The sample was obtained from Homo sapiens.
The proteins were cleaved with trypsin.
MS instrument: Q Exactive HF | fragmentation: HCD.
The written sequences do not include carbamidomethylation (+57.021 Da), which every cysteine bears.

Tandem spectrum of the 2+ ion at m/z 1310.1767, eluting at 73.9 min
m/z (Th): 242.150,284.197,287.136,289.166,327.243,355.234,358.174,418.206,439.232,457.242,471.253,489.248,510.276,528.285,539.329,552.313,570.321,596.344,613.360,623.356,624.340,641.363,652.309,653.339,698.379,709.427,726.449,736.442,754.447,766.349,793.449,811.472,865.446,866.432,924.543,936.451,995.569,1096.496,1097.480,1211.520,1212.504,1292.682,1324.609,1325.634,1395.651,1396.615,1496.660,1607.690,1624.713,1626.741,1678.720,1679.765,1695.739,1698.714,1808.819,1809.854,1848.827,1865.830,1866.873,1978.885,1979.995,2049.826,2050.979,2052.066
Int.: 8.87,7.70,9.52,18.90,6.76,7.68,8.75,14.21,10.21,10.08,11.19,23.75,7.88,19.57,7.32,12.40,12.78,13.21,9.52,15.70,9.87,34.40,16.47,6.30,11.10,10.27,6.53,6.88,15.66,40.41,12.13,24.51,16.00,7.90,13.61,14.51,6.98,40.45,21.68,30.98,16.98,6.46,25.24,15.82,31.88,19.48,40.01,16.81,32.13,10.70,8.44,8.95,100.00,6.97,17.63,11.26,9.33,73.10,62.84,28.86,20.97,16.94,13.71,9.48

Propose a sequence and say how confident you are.
IGIASQALGIAQTALDCAVNYAENR
Match confidence: 99%

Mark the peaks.
internal GIA = 242.150, b3+ = 284.197, internal ASQ = 287.136, y2+ = 289.166, b4+ = 355.234, internal ASQA = 358.174, y3+ = 418.206, y4+ = 489.248, b6-H2O+ = 552.313, b6+ = 570.321, b7-H2O+ = 623.356, b7-NH3+ = 624.340, b7+ = 641.363, y5+ = 652.309, a8+ = 726.449, b8-H2O+ = 736.442, b8+ = 754.447, y6+ = 766.349, b9-H2O+ = 793.449, b9+ = 811.472, b10+ = 924.543, y8+ = 936.451, b11+ = 995.569, y9+ = 1096.496, y10+ = 1211.520, y11+ = 1324.609, y12+ = 1395.651, y13+ = 1496.660, y14-NH3+ = 1607.690, y14+ = 1624.713, y15-NH3+ = 1678.720, y17-NH3+ = 1848.827

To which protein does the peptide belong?
Short-chain specific acyl-CoA dehydrogenase, mitochondrial (ACADS, P16219), residues 273 to 297.